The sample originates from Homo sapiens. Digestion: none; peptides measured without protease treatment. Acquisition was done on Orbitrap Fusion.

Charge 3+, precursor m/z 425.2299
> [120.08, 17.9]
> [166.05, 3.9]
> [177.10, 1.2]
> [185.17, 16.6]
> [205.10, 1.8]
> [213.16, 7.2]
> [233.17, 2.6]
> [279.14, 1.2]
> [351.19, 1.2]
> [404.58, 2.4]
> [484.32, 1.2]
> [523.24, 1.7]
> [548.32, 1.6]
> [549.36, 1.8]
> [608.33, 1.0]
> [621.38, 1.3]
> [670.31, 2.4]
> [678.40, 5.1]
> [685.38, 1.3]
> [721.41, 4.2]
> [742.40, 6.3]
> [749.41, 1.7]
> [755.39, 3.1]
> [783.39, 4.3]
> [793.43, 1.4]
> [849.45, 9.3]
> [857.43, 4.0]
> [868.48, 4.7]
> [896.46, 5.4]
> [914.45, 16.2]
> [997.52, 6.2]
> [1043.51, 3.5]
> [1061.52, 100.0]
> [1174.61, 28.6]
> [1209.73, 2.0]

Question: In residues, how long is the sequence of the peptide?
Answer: Residues: 11.

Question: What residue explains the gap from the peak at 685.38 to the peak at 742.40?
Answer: Observed 57.02, residue mass 57.02, matched to glycine (G).

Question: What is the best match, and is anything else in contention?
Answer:
- VLFGDGHRLIM(ox) (high, 99%)

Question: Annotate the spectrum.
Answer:
* 120.08 = imm. F
* 166.05 = y1
* 177.10 = FG-CO internal
* 185.17 = a2
* 205.10 = FG internal
* 213.16 = b2
* 279.14 = y2
* 351.19 = GHR internal
* 484.32 = y4-CH4SO
* 548.32 = y4
* 621.38 = y5-CH4SO
* 678.40 = y6-CH4SO
* 685.38 = y5
* 742.40 = y6
* 793.43 = y7-CH4SO
* 857.43 = y7
* 914.45 = y8
* 997.52 = y9-CH4SO
* 1043.51 = y9-H2O
* 1061.52 = y9
* 1174.61 = y10

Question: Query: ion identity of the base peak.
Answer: The identity of the m/z 1061.52 peak is y9: the last 9 residues (FGDGHRLIM), charge 1+.